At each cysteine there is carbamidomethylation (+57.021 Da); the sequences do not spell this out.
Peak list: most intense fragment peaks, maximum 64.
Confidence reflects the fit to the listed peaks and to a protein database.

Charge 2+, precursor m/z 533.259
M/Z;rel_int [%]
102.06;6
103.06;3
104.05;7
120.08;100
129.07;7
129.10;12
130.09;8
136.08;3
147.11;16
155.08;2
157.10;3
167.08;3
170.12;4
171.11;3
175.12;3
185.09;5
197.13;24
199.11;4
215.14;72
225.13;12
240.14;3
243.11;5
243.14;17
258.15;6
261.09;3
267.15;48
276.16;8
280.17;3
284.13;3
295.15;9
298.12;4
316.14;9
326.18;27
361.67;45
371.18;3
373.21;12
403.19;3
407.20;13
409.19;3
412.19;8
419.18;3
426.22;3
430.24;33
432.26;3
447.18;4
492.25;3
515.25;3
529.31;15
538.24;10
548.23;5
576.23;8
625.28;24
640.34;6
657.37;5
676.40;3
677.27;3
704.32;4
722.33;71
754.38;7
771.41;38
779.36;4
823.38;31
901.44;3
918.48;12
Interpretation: EITPSMMEK
Match confidence: confident, 99%
Theoretical neutral mass: 1064.4882 Da
Cleavages seen: 7 of 8
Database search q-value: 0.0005
Measured neutral mass: 1064.503 Da
Interpreted peaks: 102.06 -> a1, 104.05 -> Imm-M, 129.10 -> y1-H2O, 130.09 -> y1-NH3, 147.11 -> y1, 157.10 -> int. PS-CO, 167.08 -> int. PS-H2O, 171.11 -> int. TP-CO, 185.09 -> int. PS, 199.11 -> int. TP, 215.14 -> a2, 225.13 -> b2-H2O, 243.14 -> b2, 258.15 -> y2-H2O, 261.09 -> int. ME, 276.16 -> y2, 298.12 -> int. PSM-H2O, 316.14 -> int. PSM, 326.18 -> b3-H2O, 361.67 -> y6^2, 403.19 -> y7-H2O^2, 407.20 -> y3, 412.19 -> y7^2, 447.18 -> int. PSMM, 538.24 -> y4, 576.23 -> int. PSMME, 625.28 -> y5, 704.32 -> y6-H2O, 722.33 -> y6, 823.38 -> y7

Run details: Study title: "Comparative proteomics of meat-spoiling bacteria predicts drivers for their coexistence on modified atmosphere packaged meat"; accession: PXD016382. Sample conditions: material: bacterial cells; medium: meat simulation medium; time: exponential growth phase. The proteins were cleaved with trypsin. Instrument: Q Exactive HF-X; fragmentation: HCD.